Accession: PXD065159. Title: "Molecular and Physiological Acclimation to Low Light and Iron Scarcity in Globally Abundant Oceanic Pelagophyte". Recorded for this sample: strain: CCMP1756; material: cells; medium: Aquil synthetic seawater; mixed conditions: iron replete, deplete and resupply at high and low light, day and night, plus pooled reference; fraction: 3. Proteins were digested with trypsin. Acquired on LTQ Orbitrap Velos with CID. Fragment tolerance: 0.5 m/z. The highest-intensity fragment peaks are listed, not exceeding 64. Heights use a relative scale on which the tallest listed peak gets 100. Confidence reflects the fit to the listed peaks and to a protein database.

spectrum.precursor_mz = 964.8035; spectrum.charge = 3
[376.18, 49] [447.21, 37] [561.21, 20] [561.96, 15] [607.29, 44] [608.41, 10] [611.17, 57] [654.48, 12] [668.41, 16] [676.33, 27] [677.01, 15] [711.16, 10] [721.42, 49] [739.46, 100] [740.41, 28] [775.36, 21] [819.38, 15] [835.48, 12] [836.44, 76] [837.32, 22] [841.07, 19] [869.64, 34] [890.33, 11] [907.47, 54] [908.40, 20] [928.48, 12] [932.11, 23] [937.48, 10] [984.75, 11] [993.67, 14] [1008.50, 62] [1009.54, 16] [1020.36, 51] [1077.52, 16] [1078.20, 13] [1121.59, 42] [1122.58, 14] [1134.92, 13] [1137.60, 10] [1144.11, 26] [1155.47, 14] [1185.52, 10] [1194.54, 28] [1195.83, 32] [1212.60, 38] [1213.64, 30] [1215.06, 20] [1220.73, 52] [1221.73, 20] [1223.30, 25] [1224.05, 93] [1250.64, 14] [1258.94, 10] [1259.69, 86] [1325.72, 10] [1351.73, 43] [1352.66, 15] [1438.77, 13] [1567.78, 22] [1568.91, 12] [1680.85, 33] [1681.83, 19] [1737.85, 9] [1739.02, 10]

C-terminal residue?
Lysine [K].

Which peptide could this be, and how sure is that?
1. [TMT6plex]-FGFSAPGDIVMSELGM[Oxidation]TADNC[Carbamidomethyl]AK[TMT6plex] (99%)

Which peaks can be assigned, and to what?
376.18: y1
447.21: y2
607.29: y3
608.41: y3 M+1
668.41: b4
676.33: b11^2
721.42: y4
739.46: b5
740.41: b5 M+1
775.36: b13-H2O^2
819.38: y5-NH3 or b6-NH3
836.44: y5 or b6
841.07: b14^2
869.64: b15^2
890.33: y6-NH3
907.47: y6
908.40: y6 M+1
984.75: b17-H2O^2
993.67: b17^2
1008.50: y7 or b8
1077.52: y18^2 or b19-H2O^2
1121.59: b9
1122.58: b9 M+1
1137.60: y8-H2O
1155.47: y8
1194.54: y9-H2O
1212.60: y9
1213.64: y9 M+1
1220.73: b10
1221.73: b10 M+1
1258.94: y22^2 or b22^2
1325.72: y10
1351.73: b11
1352.66: b11 M+1
1438.77: b12
1567.78: b13
1568.91: b13 M+1
1680.85: b14
1681.83: b14 M+1
1737.85: b15
1739.02: b15 M+1

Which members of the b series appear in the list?
b4, b5, b9, b10, b11, b12, b13, b14, b15 and b17.